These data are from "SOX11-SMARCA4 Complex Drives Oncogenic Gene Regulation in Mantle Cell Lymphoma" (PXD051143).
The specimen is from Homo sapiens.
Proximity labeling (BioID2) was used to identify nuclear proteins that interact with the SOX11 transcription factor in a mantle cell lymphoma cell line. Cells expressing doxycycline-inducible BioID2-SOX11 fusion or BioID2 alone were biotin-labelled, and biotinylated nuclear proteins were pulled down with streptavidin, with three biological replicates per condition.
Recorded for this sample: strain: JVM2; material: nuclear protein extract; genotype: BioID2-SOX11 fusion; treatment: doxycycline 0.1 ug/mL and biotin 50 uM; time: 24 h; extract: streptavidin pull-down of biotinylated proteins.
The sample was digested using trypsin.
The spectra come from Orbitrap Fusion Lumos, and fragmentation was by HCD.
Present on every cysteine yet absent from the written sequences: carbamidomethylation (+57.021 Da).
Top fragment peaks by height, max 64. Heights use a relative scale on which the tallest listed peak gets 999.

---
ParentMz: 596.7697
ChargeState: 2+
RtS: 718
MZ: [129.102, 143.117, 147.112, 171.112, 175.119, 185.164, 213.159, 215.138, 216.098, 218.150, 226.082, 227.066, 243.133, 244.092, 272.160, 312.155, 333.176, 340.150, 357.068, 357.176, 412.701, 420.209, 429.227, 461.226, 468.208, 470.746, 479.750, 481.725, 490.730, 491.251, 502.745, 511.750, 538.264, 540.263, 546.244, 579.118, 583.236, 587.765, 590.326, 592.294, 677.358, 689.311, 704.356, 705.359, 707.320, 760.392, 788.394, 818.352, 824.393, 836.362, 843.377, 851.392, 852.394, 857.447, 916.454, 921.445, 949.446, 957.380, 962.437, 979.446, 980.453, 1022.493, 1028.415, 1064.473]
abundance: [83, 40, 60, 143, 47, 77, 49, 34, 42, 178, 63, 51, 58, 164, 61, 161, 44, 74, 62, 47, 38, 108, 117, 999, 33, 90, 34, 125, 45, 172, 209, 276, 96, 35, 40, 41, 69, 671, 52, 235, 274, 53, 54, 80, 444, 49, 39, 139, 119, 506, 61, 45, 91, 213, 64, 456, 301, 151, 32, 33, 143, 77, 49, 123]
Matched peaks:
mz,ion
147.112,y1
218.150,y2
333.176,y3
420.209,y4
491.251,y5
592.294,y6
707.320,y7
836.362,y8
949.446,y9
1064.473,y10
244.092,b2
357.176,b3
129.102,y1-H2O
689.311,y7-H2O
818.352,y8-H2O
226.082,b2-H2O
227.066,b2-NH3
340.150,b3-NH3
468.208,b4-H2O
583.236,b5-H2O
957.380,b9-H2O
1028.415,b10-H2O
216.098,a2
587.765,prec-H2O 2+
215.138,int IE-CO
243.133,int IE
Top candidate: QDIEDTASDAK
Posterior probability: 99%
PTMs: none
Formula: C47H77N13O23
Error: -0.6 ppm
Bonds covered: 10 of 10
Organism: Homo sapiens
Stretches of unproven order: none